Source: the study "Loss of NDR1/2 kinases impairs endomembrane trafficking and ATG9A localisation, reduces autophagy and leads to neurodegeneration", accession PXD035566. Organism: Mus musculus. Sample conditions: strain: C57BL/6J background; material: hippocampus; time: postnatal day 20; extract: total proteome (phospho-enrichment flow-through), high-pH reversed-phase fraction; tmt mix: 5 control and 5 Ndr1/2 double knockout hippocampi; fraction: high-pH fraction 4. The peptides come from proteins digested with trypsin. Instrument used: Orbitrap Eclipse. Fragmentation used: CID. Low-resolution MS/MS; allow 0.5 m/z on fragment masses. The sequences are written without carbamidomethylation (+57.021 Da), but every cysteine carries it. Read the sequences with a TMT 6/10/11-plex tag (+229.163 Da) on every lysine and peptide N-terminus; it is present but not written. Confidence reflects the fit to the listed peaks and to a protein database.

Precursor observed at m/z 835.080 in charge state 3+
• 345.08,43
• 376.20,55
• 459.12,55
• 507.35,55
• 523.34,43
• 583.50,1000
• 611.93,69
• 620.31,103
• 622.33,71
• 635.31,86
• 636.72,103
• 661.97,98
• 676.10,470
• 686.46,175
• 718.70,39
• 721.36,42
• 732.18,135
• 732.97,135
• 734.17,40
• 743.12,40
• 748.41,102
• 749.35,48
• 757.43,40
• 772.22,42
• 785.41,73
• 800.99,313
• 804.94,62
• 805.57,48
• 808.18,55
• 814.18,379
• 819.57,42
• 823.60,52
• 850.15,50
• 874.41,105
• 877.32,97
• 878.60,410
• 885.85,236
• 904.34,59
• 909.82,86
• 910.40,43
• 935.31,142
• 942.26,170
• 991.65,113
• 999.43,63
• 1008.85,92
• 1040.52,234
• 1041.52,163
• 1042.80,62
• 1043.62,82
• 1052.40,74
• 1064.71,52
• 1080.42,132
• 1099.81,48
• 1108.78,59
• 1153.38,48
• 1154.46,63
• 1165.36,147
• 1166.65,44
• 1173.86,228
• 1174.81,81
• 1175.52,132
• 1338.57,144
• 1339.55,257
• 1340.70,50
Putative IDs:
* DRCQCTDGQIYEIFSLIR | near certain
Calculated mass: 2502.2198 Da
Share of listed intensity explained: 51%
Backbone bonds with an ion: 10 of 17
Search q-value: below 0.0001
Protein: Dihydropyrimidinase-related protein 4 (Dpysl4, O35098)
Location: 172-189
Taxon: Mus musculus
Order taken from the database: R2-D7, S15-L16, I17-R18
Matched peaks:
* 345.08 = b1
* 583.50 = b7^2
* 611.93 = b8^2
* 635.31 = y5
* 676.10 = b9^2
* 732.18 = b10^2
* 748.41 = y6
* 749.35 = y6+i
* 772.22 = b4-NH3
* 814.18 = b11^2
* 877.32 = y7
* 878.60 = b12^2
* 935.31 = b13^2
* 999.43 = b14-H2O^2
* 1008.85 = b14^2
* 1040.52 = y8
* 1041.52 = y8+i
* 1080.42 = y17^2
* 1108.78 = b16^2
* 1165.36 = b7
* 1338.57 = y11